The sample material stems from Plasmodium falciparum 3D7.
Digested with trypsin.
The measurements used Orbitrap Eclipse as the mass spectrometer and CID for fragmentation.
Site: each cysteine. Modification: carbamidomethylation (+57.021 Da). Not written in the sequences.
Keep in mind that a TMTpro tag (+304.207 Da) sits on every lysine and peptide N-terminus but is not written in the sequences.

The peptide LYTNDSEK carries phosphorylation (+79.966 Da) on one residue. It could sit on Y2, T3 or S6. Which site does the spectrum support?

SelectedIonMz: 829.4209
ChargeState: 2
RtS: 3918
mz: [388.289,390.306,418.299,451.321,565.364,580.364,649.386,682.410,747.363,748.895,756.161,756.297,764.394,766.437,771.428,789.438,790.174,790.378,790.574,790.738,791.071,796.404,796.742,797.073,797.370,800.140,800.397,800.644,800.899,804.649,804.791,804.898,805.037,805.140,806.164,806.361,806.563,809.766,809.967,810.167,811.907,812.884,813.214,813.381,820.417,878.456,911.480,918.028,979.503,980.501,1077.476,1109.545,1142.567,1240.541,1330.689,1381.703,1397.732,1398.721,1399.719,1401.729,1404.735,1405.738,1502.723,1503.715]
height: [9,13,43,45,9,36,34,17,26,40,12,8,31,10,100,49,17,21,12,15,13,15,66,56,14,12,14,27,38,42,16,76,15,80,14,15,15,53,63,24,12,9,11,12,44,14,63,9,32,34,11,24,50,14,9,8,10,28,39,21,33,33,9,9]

The ion evidence from b(3) at 682.410, y(3) at 747.363 and b(5) at 911.480 matches a modified S6 and not a modification on T3. b(3) at 682.410, y(3) at 747.363 and b(5) at 911.480: consistent with S6, not with Y2. LYTNDS[Phospho]EK, modified at S6.

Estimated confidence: 99%
Marked peaks:
911.48	b(5)
1142.57	y(7)-H3PO4
451.32	y(1)
820.42	parent-H2O++
418.30	b(1)
580.36	y(2)
649.39	y(3)-H3PO4
980.50	b(6)-H3PO4
979.50	y(6)-H3PO4
747.36	y(3)
1109.55	b(7)-H3PO4
682.41	b(3)
878.46	y(5)-H3PO4
1240.54	y(7)
390.31	a(1)
1077.48	y(6)